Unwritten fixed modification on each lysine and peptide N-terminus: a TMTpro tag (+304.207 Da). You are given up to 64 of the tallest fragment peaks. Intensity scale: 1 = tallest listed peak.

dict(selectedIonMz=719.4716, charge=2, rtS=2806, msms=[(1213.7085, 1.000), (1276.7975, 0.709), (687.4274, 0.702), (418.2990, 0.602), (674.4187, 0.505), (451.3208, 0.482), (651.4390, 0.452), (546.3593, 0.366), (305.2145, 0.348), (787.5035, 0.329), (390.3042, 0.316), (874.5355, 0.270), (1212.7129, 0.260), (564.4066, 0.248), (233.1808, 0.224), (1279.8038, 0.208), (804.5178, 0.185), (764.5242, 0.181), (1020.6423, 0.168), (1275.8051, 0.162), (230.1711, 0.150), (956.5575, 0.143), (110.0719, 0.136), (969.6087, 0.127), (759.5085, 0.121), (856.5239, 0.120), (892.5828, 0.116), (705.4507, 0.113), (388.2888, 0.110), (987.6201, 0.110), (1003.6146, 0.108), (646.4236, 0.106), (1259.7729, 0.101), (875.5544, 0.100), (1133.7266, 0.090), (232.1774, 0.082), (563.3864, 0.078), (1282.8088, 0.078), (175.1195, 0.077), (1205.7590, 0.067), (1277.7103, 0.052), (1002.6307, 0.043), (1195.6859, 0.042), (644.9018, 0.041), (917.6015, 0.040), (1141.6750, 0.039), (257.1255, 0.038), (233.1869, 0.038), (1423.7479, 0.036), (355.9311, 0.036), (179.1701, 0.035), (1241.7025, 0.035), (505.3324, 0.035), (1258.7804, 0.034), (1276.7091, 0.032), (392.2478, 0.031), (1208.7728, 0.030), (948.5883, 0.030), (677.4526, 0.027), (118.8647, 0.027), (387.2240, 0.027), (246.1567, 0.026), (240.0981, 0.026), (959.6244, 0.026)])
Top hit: LQQLSLK (confident, 99%)
Molecular formula: C53[13C]14H118N12[15N]4O17
Calculated mass: 1436.9212 Da
Precursor error: +5.2 ppm
Intensity explained: 49%
Bond coverage: 6 of 6
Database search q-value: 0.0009
Observed mass: 1436.929 Da
Order not fixed by the main ion series: none
Ions assigned: 257.13 (internal QQ), 305.21 (tag ion), 390.30 (a1), 418.30 (b1), 451.32 (y1), 546.36 (b2), 564.41 (y2), 646.42 (a3), 651.44 (y3), 674.42 (b3), 759.51 (a4), 764.52 (y4), 787.50 (b4), 856.52 (b5-H2O), 874.54 (b5), 875.55 (y5-NH3), 892.58 (y5), 959.62 (a6), 969.61 (b6-H2O), 987.62 (b6), 1002.63 (y6-H2O), 1003.61 (y6-NH3), 1020.64 (y6)

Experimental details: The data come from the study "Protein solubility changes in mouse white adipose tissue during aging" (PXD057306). The analysed material came from Mus musculus. Sample details: run type: fraction series; material: white adipose tissue; fraction: basic pH reverse phase fraction 40. Digested with trypsin. Fragmentation by HCD; spectra measured on Q Exactive HF.